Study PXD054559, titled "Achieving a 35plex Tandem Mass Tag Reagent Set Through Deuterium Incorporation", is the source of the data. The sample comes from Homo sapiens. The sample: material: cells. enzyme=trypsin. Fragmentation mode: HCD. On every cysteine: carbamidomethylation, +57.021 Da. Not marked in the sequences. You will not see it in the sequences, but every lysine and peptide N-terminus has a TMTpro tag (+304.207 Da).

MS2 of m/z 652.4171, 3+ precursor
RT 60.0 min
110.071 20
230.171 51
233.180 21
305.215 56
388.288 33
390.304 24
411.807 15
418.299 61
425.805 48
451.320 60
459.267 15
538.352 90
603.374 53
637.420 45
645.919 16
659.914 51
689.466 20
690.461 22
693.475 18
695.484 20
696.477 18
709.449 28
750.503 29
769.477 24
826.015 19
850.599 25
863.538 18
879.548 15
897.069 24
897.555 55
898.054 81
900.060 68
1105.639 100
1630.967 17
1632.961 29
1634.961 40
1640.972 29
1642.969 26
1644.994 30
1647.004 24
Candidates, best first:
* LKPEELVSK 0.99
PTMs: only the fixed ones | Formula: C71[13C]21H158N14[15N]6O24 | Monoisotopic mass: 1954.2284 Da | Precursor error: +0.5 ppm | Matched intensity: 49% | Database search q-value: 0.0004 | Precursor neutral mass: 1954.229 Da | Residues whose order the peaks leave open: P3-E4
Fragment ions:
110.071 20 unassigned
230.171 51 unassigned
233.180 21 unassigned
305.215 56 tag ion
388.288 33 unassigned
390.304 24 a1
411.807 15 unassigned
418.299 61 b1
425.805 48 b2^2
451.320 60 y1
459.267 15 unassigned
538.352 90 y2
603.374 53 b5^2
637.420 45 y3
645.919 16 unassigned
659.914 51 b6^2
689.466 20 unassigned
690.461 22 unassigned
693.475 18 unassigned
695.484 20 unassigned
696.477 18 unassigned
709.449 28 b7^2
750.503 29 y4
769.477 24 y8^2
826.015 19 unassigned
850.599 25 b2
863.538 18 unassigned
879.548 15 y5
897.069 24 unassigned
897.555 55 unassigned
898.054 81 unassigned
900.060 68 unassigned
1105.639 100 y7
1630.967 17 unassigned
1632.961 29 unassigned
1634.961 40 unassigned
1640.972 29 unassigned
1642.969 26 unassigned
1644.994 30 unassigned
1647.004 24 unassigned